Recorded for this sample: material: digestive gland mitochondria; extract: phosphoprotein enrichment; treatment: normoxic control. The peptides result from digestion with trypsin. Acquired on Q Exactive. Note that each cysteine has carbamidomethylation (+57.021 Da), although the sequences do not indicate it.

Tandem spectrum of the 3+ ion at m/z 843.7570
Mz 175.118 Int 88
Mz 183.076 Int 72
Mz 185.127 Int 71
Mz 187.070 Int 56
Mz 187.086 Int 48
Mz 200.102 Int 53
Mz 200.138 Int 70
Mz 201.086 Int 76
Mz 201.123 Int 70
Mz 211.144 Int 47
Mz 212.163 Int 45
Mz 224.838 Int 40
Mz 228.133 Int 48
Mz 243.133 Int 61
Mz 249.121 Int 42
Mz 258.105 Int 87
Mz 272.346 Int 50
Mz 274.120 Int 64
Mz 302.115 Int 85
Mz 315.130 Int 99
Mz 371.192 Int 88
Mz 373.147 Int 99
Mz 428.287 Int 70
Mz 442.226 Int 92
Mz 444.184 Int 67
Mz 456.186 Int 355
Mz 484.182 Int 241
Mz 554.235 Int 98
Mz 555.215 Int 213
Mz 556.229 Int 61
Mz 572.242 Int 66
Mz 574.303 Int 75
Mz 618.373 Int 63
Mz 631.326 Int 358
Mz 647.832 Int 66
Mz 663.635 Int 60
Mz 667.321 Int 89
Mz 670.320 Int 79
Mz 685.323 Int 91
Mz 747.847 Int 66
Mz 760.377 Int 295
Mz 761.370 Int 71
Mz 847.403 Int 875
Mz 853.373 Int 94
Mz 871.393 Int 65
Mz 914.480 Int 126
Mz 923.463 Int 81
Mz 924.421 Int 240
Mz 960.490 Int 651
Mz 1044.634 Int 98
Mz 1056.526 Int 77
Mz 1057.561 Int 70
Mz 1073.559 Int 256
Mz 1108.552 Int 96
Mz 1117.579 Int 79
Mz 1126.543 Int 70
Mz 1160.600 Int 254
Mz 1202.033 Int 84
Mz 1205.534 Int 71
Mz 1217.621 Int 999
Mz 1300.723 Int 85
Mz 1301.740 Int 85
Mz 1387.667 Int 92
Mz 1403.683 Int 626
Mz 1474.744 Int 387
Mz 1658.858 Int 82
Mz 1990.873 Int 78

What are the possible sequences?
QADWALGEALAWGSLLSEGYHVR [almost certain]

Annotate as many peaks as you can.
y1 = 175.118, y4 = 574.303, y5 = 631.326, y6 = 760.377, y7 = 847.403, y8 = 960.490, y9 = 1073.559, y10 = 1160.600, y11 = 1217.621, y12 = 1403.683, y13 = 1474.744, y15 = 1658.858, b2 = 200.102, b3 = 315.130, b5 = 572.242, b6 = 685.323, b8 = 871.393, b11 = 1126.543, y9-NH3 = 1056.526, b2-NH3 = 183.076, b4-NH3 = 484.182, b5-H2O = 554.235, b5-NH3 = 555.215, b6-H2O = 667.321, b8-H2O = 853.373, b9-H2O = 924.421, b11-H2O = 1108.552, AL internal = 185.127, AD internal = 187.070, EA internal = 201.086, SL internal = 201.123, GEA internal = 258.105, DW internal = 302.115, ALGE internal = 371.192, ADW internal = 373.147, ADWA internal = 444.184